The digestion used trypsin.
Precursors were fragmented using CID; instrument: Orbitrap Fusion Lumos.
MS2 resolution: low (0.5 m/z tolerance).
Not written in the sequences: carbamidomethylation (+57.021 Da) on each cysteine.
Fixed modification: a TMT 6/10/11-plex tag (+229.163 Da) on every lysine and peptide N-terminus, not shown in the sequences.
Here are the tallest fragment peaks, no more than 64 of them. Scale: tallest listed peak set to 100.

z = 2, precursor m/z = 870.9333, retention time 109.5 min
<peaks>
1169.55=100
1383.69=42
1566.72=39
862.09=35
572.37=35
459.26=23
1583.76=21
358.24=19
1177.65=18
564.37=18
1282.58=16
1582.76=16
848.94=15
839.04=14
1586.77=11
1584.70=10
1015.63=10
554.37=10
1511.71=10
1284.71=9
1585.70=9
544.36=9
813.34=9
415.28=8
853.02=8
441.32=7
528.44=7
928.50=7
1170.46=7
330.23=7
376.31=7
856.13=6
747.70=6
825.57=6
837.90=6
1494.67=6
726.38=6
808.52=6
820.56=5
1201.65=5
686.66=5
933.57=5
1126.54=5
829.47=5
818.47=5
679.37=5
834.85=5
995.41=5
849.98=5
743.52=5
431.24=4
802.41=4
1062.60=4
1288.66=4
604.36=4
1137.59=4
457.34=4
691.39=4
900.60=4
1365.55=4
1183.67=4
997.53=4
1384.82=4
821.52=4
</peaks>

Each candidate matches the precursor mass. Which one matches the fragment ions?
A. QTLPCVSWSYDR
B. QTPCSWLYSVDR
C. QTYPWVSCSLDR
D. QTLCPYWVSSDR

QTLPCVSWSYDR, listed as A.

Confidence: confident, 99%
Labelled peaks:
ion	m/z
y5+	726.38
y6+ +S	813.34
y9+ +PCV	1169.55
y10+ +L	1282.58
y11+ +T	1383.69
b1+ +Q	358.24
b2+ +T	459.26
b3+ +L	572.37
b5+ +PC	829.47
b6+ +V	928.50
b7+ +S	1015.63
b8+ +W	1201.65
b9+ +S	1288.66
b11+ +YD	1566.72
y11-H2O+	1365.55
b2-H2O+	441.32
b3-H2O+	554.37
b7-H2O+	997.53
b8-H2O+	1183.67
a1+	330.23
a2+	431.24
a3+	544.36
a6+	900.60
prec-H2O++	862.09
y9+ isotope	1170.46
y11+ isotope	1384.82